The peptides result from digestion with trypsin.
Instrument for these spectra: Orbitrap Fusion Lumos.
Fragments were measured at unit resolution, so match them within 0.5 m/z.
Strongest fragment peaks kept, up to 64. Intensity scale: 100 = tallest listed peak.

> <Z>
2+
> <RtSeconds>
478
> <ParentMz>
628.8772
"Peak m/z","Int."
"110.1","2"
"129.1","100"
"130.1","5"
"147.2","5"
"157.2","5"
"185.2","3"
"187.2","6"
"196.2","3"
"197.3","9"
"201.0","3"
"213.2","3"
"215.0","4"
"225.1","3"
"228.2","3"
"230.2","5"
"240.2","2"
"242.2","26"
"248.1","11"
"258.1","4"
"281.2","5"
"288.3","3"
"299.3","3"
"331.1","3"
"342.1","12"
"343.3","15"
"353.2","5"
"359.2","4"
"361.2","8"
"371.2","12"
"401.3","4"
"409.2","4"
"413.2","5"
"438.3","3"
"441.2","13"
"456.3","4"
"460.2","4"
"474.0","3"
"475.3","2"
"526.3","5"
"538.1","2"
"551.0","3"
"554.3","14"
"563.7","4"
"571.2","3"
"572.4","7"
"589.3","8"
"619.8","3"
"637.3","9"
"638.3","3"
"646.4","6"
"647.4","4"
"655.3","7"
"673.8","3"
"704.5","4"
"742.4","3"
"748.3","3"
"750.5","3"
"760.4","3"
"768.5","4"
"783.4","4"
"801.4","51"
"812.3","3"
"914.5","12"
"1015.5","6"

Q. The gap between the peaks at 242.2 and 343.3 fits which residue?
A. They sit 101.1 apart, and that matches threonine (T) (residue mass 101.0).

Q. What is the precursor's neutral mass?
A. 1255.740 Da, found by subtracting 1.00728 from the m/z and multiplying the difference by 2.

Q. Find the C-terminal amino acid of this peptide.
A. Lysine, i.e. K.

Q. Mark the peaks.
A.
y1+ +K 147.2
y2+ +T 248.1
y3+ +L 361.2
y4+ +V 460.2
y5+ +E 589.3
y7+ +PD 801.4
y8+ +L 914.5
y9+ +T 1015.5
b2+ +LK 242.2
b3+ +T 343.3
b4+ +L 456.3
y1-H2O+ 129.1
y2-H2O+ 230.2
y7-H2O+ 783.4
b2-NH3+ 225.1
b4-H2O+ 438.3

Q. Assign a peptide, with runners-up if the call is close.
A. {"LKTLPDEVLTK": "99%"}

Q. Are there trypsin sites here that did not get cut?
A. Missed sites: 1, after K2.

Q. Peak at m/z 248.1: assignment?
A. The signal at m/z 248.1 corresponds to y2+, namely the last 2 residues (TK), charge 1+.

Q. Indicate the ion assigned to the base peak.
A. The ion at m/z 129.1 is y1-H2O+, corresponding to the last residue (K), charge 1+ after loss of water.